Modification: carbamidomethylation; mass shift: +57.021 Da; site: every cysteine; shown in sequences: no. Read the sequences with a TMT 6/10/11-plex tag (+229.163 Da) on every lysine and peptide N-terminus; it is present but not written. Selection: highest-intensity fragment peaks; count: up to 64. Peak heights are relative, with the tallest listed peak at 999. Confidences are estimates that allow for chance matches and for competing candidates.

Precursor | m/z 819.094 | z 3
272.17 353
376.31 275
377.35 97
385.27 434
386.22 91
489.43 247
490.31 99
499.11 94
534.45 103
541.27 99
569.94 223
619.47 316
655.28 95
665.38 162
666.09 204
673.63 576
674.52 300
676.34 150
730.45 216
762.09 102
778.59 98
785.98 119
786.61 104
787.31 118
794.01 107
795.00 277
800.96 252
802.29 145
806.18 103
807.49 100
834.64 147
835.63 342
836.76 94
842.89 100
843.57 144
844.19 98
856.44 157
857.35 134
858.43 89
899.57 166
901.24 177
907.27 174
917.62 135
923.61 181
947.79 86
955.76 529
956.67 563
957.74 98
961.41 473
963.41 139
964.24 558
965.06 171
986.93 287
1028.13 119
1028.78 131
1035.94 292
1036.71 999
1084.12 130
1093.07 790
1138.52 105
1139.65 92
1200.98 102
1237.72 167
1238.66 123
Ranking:
  YQQEFAAAVLDGFMNGVLPR [0.90]
Modified residues: only the fixed ones
Elemental formula: C109[13C]4H172N27[15N]O31S
Matched intensity: 23%
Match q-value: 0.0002
Fragment annotation: 385.27 [y3]; 272.17 [y2]; 835.63 [b13++]; 619.47 [b9++]; 1035.94 [b17++]; 730.45 [y14++]; 901.24 [b14++]; 1237.72 [b9]; 1238.66 [b9 isotope]; 1138.52 [b8]; 786.61 [y7]; 762.09 [b12++]; 541.27 [y5]; 778.59 [b4]; 655.28 [y6]; 1139.65 [b8 isotope]; 386.22 [y3 isotope]

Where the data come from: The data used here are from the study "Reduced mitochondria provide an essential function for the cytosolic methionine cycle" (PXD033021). Material from Paratrimastix pyriformis was analysed. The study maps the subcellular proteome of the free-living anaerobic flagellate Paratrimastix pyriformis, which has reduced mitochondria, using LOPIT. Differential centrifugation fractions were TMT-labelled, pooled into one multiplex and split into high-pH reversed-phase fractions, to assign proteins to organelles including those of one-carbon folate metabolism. Conditions of this sample: material: cells; tmt channels: differential centrifugation subcellular fractions (LOPIT). Proteolysis was carried out with trypsin. Mass spectrometer Orbitrap Fusion, fragmentation CID. Fragments were measured at unit resolution, so match them within 0.5 m/z.